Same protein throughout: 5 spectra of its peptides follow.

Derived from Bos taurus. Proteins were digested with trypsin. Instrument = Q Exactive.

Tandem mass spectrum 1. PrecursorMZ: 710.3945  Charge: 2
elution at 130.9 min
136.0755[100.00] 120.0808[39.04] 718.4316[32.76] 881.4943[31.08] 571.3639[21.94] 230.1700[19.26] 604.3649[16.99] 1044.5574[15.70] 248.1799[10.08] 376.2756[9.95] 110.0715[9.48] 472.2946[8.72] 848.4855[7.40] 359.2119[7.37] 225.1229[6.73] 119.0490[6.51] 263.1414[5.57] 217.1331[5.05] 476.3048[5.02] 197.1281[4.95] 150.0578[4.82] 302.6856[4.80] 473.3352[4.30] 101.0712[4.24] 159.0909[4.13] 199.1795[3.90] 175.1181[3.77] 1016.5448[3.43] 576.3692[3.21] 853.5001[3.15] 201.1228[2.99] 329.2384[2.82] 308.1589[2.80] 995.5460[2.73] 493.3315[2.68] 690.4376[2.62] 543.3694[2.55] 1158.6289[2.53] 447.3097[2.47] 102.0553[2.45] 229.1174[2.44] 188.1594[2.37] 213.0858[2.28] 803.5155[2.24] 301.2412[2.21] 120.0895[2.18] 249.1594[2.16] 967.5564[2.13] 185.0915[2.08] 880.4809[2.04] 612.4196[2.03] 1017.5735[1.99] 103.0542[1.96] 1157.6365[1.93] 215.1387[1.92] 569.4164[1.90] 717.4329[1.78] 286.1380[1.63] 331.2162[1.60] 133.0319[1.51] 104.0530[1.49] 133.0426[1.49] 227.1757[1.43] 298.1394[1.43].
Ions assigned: 102.0553: imm(E) | 104.0530: imm(M) | 120.0808: imm(F) | 136.0755: imm(Y) | 150.0578: y(1) | 199.1795: int(LI-28) | 227.1757: int(LI) | 230.1700: tag ion | 263.1414: y(2) | 331.2162: a(1) | 359.2119: b(1) | 472.2946: b(2) | 543.3694: a(3) | 571.3639: b(3) | 690.4376: a(4) | 718.4316: b(4) | 853.5001: a(5) | 881.4943: b(5) | 1044.5574: b(6) | 1157.6365: b(7)
Peptide matches:
1. [+229.1629]-ELVFYYLIM: 99%

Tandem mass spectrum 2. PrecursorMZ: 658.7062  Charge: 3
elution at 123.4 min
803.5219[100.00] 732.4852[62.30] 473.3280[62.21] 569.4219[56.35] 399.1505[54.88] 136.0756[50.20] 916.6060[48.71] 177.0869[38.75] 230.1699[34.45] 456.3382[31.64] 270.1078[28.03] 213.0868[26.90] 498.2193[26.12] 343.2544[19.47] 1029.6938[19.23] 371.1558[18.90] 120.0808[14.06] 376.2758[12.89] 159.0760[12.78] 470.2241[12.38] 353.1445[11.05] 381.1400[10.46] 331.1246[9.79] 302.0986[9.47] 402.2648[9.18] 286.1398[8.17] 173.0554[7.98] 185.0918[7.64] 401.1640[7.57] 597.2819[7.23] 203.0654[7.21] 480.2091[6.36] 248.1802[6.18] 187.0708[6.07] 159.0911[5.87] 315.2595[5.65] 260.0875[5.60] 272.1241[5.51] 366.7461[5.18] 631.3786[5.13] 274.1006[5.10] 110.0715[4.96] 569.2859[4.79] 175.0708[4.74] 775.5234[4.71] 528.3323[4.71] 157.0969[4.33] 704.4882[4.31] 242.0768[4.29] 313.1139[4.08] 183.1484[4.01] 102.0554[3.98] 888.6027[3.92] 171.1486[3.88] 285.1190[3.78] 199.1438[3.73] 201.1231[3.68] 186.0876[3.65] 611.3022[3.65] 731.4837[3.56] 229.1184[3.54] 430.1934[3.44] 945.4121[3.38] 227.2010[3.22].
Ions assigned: 102.0554: imm(E) | 136.0756: imm(Y) | 157.0969: int(VG) | 159.0760: y(2)-18 | 171.1486: int(VV-28) | 173.0554: int(DG) | 175.0708: int(DS-28) | 177.0869: y(2) | 185.0918: int(PD-28) | 187.0708: int(GE) | 199.1438: int(VV) | 201.1231: int(EV-28) | 203.0654: int(DS) | 213.0868: int(PD) | 229.1184: int(EV) | 230.1699: tag ion | 242.0768: int(GDS-18) | 260.0875: int(GDS) | 270.1078: int(PDG) | 272.1241: int(VGD) | 274.1006: y(3)-18 | 286.1398: int(GEV) | 302.0986: int(DGE) | 315.2595: a(1) | 331.1246: y(4)-18 | 343.2544: b(1) | 399.1505: int(PDGE) | 401.1640: int(DGEV) | 430.1934: y(5)-18 | 456.3382: b(2) | 498.2193: int(PDGEV) | 569.4219: b(3) | 704.4882: a(4) | 732.4852: b(4) | 775.5234: a(5) | 803.5219: b(5) | 916.6060: b(6) | 945.4121: y(10) | 1029.6938: b(7)
Peptide matches:
1. [+229.1629]-LLIYAILPDGEVVGDSA: 99%

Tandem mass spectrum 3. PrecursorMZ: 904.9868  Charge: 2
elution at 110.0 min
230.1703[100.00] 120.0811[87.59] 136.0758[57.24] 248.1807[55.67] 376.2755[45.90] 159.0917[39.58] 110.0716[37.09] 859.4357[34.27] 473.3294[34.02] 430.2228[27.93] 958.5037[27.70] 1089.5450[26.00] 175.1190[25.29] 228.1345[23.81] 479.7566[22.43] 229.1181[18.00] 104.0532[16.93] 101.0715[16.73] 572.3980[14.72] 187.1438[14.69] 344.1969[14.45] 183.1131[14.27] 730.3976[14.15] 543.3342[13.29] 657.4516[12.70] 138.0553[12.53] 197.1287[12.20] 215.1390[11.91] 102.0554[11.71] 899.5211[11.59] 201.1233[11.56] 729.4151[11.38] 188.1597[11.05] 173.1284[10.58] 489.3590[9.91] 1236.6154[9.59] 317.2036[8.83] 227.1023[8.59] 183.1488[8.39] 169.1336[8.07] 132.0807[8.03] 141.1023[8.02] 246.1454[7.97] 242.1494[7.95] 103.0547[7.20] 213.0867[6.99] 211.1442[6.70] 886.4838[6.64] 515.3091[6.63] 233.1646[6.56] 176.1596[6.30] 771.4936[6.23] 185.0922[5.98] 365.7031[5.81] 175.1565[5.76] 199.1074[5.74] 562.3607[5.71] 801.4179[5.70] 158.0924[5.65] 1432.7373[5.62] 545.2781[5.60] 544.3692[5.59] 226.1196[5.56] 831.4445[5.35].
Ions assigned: 101.0715: imm(Q) | 102.0554: imm(E) | 104.0532: imm(M) | 120.0811: imm(F) | 228.1345: y(2)-18 | 229.1181: y(2)-17 | 230.1703: tag ion | 246.1454: y(2) | 317.2036: b(1) | 515.3091: b(3) | 730.3976: b(5) | 831.4445: a(6) | 859.4357: b(6) | 958.5037: b(7) | 1089.5450: b(8) | 1236.6154: b(9) | 1432.7373: b(11)-18
Peptide matches:
1. [+229.1629]-SPTSQEVMFLTIQV: 99%

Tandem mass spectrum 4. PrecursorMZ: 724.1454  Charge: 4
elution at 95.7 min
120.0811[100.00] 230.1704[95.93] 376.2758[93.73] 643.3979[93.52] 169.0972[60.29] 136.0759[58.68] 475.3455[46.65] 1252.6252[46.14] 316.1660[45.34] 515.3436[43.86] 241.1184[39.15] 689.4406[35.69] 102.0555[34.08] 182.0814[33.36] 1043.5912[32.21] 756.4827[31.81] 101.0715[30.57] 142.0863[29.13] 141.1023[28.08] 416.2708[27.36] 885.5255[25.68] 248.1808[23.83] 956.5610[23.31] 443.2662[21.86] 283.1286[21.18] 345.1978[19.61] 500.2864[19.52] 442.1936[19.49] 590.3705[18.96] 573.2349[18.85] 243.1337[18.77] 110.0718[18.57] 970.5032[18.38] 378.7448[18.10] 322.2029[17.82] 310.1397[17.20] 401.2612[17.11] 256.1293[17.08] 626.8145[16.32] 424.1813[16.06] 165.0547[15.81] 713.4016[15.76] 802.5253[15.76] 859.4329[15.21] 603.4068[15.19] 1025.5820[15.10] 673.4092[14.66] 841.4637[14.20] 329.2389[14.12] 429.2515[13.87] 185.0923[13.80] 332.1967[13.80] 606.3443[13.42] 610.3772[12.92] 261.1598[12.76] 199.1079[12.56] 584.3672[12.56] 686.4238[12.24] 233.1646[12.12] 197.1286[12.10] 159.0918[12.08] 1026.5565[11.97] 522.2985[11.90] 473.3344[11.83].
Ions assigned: 101.0715: imm(Q) | 102.0555: imm(E) | 120.0811: imm(F) | 136.0759: imm(Y) | 182.0814: y(1) | 230.1704: tag ion | 256.1293: int(ASP) | 283.1286: y(2) | 316.1660: int(PAF) | 329.2389: b(1) | 332.1967: int(AFL) | 416.2708: b(2) | 429.2515: int(PAFL) | 500.2864: int(PAFLA) | 515.3436: b(3) | 626.8145: y(8)^2 | 643.3979: b(4) | 713.4016: int(PEK[+229.1629]E) | 756.4827: b(5) | 841.4637: int(PEK[+229.1629]EQ) | 885.5255: b(6) | 956.5610: b(7) | 970.5032: int(PEK[+229.1629]EQE) | 1025.5820: b(8)-18 | 1043.5912: b(8) | 1252.6252: y(8)
Peptide matches:
1. [+229.1629]-VSVQLEASPAFLAVPEK[+229.1629]EQETY: 99%

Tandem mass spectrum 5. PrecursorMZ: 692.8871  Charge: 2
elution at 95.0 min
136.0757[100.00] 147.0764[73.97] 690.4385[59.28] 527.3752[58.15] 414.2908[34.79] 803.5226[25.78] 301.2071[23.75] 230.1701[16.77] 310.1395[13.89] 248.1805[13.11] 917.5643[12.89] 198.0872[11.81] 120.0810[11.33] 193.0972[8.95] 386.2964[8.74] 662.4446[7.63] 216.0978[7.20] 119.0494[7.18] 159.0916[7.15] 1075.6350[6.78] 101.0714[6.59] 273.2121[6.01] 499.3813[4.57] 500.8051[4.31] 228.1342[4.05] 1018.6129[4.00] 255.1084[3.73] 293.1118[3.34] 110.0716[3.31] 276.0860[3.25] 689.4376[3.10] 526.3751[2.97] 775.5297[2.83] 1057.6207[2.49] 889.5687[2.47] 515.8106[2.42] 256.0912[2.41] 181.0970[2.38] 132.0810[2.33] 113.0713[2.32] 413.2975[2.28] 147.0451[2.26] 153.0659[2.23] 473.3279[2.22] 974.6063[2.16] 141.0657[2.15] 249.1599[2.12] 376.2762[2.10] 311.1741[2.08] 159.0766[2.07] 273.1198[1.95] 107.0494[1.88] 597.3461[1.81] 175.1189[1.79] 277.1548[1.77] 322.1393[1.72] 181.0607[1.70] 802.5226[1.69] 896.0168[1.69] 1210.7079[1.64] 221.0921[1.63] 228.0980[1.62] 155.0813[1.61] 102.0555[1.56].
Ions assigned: 101.0714: imm(Q) | 136.0757: imm(Y) | 141.0657: int(TG-18) | 147.0764: y(1) | 159.0766: int(TG) | 193.0972: int(GY-28) | 198.0872: int(NT-18) | 216.0978: int(NT) | 221.0921: int(GY) | 228.1342: int(LN) | 230.1701: tag ion | 249.1599: int(LY-28) | 255.1084: int(NTG-18) | 273.1198: int(NTG) | 273.2121: a(1) | 277.1548: int(LY) | 293.1118: y(2)-17 | 301.2071: b(1) | 310.1395: y(2) | 322.1393: int(TGY) | 386.2964: a(2) | 414.2908: b(2) | 499.3813: a(3) | 527.3752: b(3) | 662.4446: a(4) | 690.4385: b(4) | 775.5297: a(5) | 803.5226: b(5) | 889.5687: a(6) | 917.5643: b(6) | 1018.6129: b(7) | 1057.6207: b(8)-18 | 1075.6350: b(8)
Peptide matches:
1. [+229.1629]-AILYLNTGYQ: 99%

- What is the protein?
  Alpha-2-macroglobulin (A2M, Q7SIH1).